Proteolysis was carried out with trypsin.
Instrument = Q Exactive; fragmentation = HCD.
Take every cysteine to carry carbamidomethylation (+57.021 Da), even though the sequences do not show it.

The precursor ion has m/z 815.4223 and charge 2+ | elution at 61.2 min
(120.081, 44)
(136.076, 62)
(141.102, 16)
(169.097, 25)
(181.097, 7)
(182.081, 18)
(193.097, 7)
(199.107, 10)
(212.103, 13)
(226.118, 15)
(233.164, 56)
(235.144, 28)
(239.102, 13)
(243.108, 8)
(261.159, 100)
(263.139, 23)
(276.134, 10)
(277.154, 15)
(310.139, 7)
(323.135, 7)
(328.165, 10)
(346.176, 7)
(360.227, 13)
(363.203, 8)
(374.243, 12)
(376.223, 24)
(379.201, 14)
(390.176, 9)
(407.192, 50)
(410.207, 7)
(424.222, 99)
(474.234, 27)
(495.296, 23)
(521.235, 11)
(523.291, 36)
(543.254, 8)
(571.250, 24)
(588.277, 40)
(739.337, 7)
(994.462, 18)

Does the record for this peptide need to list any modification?
No modifications to list.

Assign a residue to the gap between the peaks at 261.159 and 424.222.
Gap 163.063: tyrosine (Y), residue mass 163.063.

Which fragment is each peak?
{"182.081": "y1 +Y", "239.102": "y2 +G", "310.139": "y3 +A", "407.192": "y4 +P", "521.235": "y5 +N", "994.462": "y9", "261.159": "b2 +FL", "424.222": "b3 +Y", "523.291": "b4 +V", "233.164": "a2", "495.296": "a4", "141.102": "int(PA-28)", "169.097": "int(PA)", "181.097": "int(PT-18)", "199.107": "int(PT)", "212.103": "int(NP)", "226.118": "int(PAG)", "235.144": "int(YV-28)", "243.108": "int(QN)", "263.139": "int(YV)", "276.134": "int(FQ)", "277.154": "int(LY)", "328.165": "int(PTF-18)", "346.176": "int(PTF)", "376.223": "int(LYV)", "390.176": "int(FQN)", "474.234": "int(PTFQ)", "588.277": "int(PTFQN)", "120.081": "F immonium", "136.076": "Y immonium"}

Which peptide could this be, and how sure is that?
{"FLYVIPTFQNPAGY": "high, 99%"}